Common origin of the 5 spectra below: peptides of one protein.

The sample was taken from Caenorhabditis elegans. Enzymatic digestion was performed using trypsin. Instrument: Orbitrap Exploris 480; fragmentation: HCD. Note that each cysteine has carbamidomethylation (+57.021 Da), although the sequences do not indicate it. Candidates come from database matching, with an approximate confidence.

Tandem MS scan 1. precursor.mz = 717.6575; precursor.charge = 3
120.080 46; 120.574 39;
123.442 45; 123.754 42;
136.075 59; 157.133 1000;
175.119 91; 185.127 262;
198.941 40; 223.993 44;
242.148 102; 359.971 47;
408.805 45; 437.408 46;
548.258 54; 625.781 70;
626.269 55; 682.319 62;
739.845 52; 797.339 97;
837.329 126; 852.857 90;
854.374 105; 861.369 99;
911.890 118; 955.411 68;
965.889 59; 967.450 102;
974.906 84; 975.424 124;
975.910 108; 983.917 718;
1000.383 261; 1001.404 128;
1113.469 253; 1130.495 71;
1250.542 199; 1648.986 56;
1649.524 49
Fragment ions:
  175.119 y1 +R
  548.258 y4 +NCV
  837.329 y6 +CE
  1000.383 y7 +Y
  1113.469 y8 +L
  1250.542 y9 +H
  625.781 y9^2+
  682.319 y10^2+ +L
  797.339 y12^2+ +DD
  861.369 y13^2+ +Q
  911.890 y14^2+ +T
  955.411 y15^2+ +S
  983.917 y16^2+ +G
  185.127 b2 +AI
  242.148 b3 +G
  852.857 y13-17^2+
  974.906 y16-18^2+
  975.424 y16-17^2+
  157.133 a2
  136.075 imm. Y
Top candidate: AIGSTQDDLHLYCENCVR - 99%

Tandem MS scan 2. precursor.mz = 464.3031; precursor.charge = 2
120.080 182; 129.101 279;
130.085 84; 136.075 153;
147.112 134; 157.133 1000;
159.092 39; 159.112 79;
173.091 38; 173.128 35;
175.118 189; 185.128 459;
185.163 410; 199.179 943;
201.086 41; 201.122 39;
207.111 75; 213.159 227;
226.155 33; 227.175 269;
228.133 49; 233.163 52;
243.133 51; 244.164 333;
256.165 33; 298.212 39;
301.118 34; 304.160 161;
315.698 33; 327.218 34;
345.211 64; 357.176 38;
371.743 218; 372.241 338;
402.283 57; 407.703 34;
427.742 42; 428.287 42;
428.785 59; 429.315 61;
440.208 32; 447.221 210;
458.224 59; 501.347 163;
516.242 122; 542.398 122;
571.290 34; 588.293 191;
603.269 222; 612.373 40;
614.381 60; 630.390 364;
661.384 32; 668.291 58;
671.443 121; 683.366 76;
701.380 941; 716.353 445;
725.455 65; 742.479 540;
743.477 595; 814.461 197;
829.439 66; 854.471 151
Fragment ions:
  175.118 y1 +R
  402.283 y3 +VK
  501.347 y4 +V
  630.390 y5 +E
  315.698 y5^2+
  743.477 y6 +I
  372.241 y6^2+
  428.785 y7^2+ +L
  185.128 b2 +AL
  298.212 b3 +I
  612.373 y5-18
  725.455 y6-18
  157.133 a2
Top candidate: ALIEVVKR - 99%

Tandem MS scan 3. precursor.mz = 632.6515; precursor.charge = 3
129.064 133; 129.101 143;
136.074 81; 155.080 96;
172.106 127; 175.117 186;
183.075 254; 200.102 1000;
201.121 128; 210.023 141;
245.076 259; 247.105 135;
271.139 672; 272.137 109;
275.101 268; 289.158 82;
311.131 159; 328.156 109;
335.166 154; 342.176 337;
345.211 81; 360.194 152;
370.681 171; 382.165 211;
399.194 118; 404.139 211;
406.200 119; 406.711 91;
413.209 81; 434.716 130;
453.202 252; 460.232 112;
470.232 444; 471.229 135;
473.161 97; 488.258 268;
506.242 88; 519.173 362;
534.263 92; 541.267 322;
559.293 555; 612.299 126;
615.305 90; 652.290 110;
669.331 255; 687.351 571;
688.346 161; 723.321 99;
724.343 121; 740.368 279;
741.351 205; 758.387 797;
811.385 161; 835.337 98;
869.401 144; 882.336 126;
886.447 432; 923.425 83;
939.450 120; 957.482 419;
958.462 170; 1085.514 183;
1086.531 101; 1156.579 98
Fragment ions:
  175.117 y1 +R
  289.158 y2 +N
  360.194 y3 +A
  488.258 y4 +Q
  559.293 y5 +A
  687.351 y6 +Q
  758.387 y7 +A
  886.447 y8 +Q
  957.482 y9 +A
  1156.579 y11 +AQ
  200.102 b2 +AQ
  271.139 b3 +A
  342.176 b4 +A
  470.232 b5 +Q
  541.267 b6 +A
  669.331 b7 +Q
  740.368 b8 +A
  939.450 b10 +AQ
  272.137 y2-17
  471.229 y4-17
  741.351 y7-17
  183.075 b2-17
  453.202 b5-17
  172.106 a2
  399.194 internal-QAAQ
Top candidate: AQAAQAQAAQAQAQAQANR - 99%

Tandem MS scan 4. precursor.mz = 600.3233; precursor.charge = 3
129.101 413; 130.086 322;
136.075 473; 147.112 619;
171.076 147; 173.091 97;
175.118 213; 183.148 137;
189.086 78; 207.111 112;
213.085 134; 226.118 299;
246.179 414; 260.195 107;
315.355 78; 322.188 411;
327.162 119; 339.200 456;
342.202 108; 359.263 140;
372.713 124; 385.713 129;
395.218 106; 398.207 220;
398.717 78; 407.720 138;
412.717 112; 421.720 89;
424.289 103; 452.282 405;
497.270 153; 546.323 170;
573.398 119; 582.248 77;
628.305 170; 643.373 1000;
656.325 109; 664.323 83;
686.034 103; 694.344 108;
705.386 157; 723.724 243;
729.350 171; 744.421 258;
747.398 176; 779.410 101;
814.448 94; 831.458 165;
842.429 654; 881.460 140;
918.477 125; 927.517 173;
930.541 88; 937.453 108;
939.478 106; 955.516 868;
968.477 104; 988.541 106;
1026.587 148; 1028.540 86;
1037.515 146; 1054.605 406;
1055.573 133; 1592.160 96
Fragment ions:
  147.112 y1 +K
  246.179 y2 +V
  546.323 y5 +TQA
  643.373 y6 +P
  322.188 y6^2+
  744.421 y7 +T
  372.713 y7^2+
  831.458 y8 +S
  918.477 y9 +S
  339.200 b3 +LPQ
  452.282 b4 +I
  881.460 b9
  129.101 y1-18
  130.086 y1-17
  407.720 y8-17^2+
  705.386 b7-18
  1037.515 b11-18
  183.148 a2
  424.289 a4
  327.162 internal-PTQ
  497.270 internal-PTQAV
Top candidate: LPQIPSSTGSSTPTQAVK - 99%

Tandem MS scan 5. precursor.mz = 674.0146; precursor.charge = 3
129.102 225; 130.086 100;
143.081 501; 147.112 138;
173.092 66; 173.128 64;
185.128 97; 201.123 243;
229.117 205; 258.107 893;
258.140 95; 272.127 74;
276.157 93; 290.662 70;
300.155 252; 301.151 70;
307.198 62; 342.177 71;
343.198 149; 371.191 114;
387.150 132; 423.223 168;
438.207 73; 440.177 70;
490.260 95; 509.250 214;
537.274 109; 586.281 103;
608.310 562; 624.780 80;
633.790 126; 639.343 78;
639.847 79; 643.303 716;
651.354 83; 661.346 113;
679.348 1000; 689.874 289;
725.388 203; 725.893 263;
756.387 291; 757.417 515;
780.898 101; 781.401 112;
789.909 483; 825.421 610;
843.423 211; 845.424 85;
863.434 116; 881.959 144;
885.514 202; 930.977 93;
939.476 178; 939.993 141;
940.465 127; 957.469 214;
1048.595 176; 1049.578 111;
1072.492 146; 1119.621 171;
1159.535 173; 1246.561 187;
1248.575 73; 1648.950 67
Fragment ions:
  147.112 y1 +K
  490.260 y5
  757.417 y8 +PAV
  885.514 y9 +K
  1048.595 y10 +Y
  1119.621 y11 +A
  639.343 y13^2+ +SA
  689.874 y14^2+ +T
  725.388 y15^2+ +A
  789.909 y16^2+ +E
  825.421 y17^2+ +A
  881.959 y18^2+ +L
  939.476 y19^2+ +D
  143.081 b2 +AA
  258.107 b3 +D
  371.191 b4 +L
  129.102 y1-18
  130.086 y1-17
  301.151 y3-17
  780.898 y16-18^2+
  781.401 y16-17^2+
  930.977 y19-17^2+
  843.423 b18-17^2+
  343.198 a4
  173.092 internal-AT
  185.128 internal-LA
  201.123 internal-DL-28
  229.117 internal-DL
  300.155 internal-ADL
  639.847 y13^2+ isotope
  725.893 y15^2+ isotope
Top candidate: AADLAEATSAAYKPAVATNGK - 99%

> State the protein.
Transcription factor dcp-66 (dcp-66, G5ED89).

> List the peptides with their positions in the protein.
AADLAEATSAAYKPAVATNGK (233-253), AIGSTQDDLHLYCENCVR (456-473), LPQIPSSTGSSTPTQAVK (548-565), AQAAQAQAAQAQAQAQANR (659-677), ALIEVVKR (713-720).

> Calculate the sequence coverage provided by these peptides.
Coverage = 84/724 residues = 12%.